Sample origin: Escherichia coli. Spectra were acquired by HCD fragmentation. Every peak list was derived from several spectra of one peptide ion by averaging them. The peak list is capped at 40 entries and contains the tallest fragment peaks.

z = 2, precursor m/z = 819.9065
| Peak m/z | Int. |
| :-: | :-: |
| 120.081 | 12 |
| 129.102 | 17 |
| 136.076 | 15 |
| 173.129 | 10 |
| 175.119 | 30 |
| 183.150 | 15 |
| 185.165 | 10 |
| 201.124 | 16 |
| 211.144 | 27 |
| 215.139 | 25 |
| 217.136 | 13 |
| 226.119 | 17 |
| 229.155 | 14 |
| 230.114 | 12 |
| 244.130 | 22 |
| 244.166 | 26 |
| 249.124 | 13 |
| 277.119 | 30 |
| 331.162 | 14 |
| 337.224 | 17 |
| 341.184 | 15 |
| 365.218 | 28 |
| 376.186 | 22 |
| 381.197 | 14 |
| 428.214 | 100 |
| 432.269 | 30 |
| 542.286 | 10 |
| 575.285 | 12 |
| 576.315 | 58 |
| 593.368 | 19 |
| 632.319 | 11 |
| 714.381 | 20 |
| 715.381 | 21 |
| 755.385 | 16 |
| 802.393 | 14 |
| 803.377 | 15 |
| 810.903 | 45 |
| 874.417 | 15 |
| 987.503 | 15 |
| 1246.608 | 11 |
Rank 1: EFVMQLASWDTRR
Reliability: highly likely, 90%
Modified residues: none | Molecular formula: C72H111N21O21S | Theoretical neutral mass: 1637.7984 Da | Matched intensity: 31% | Protein: ECA polysaccharide chain length modulation protein (wzzE, P0AG00) | Protein positions: 103-115 | Species: Escherichia coli | Order taken from the database: M4-D10, T11-R12
Peak assignments: [(810.90, "prec-H2O(2+)"), (277.12, "b2"), (432.27, "y3"), (175.12, "y1"), (376.19, "b3"), (755.39, "y12(2+)"), (987.50, "y8-NH3"), (874.42, "y7-NH3"), (803.38, "y6-NH3"), (249.12, "a2"), (120.08, "F immonium"), (1246.61, "y10-NH3"), (632.32, "y10(2+)")]